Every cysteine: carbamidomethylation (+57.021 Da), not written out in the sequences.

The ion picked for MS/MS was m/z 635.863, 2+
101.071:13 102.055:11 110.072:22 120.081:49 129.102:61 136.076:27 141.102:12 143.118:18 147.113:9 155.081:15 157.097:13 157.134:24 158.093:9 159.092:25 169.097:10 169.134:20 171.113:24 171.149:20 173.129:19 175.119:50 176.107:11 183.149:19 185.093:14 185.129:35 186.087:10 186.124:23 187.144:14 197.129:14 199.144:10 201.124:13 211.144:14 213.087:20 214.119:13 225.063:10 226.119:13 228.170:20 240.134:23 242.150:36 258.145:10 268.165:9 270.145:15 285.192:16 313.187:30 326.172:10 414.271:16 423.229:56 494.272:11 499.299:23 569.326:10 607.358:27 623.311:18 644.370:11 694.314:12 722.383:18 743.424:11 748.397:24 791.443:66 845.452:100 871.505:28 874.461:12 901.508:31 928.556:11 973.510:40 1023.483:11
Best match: LALGAPPESLFR (confidence 0.90)
Theoretical neutral mass: 1269.7081 Da
Explained intensity: 34%
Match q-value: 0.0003
Protein match: Bifunctional RNase H/acid phosphatase (OGH68_10115, A0ABY6I4A7)
Protein positions: 383-394
Organism: Streptomyces peucetius
Measured neutral mass: 1269.711 Da
Order not fixed by the main ion series: L1-A2, G4-A5, P7-F11
What each peak is:
* 102.06 = imm E
* 120.08 = imm F
* 157.13 = a2
* 158.09 = y1-NH3
* 175.12 = y1
* 185.13 = b2
* 226.12 = internal GAP
* 242.15 = internal ALG
* 313.19 = internal ALGA
* 423.23 = y7++
* 748.40 = y6
* 845.45 = y7
* 973.51 = y9

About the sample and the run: The sample was obtained from Streptomyces peucetius subsp. caesius. Proteins were cut into peptides with trypsin. The fragmentation method was HCD, and the measurements were made on Q Exactive HF.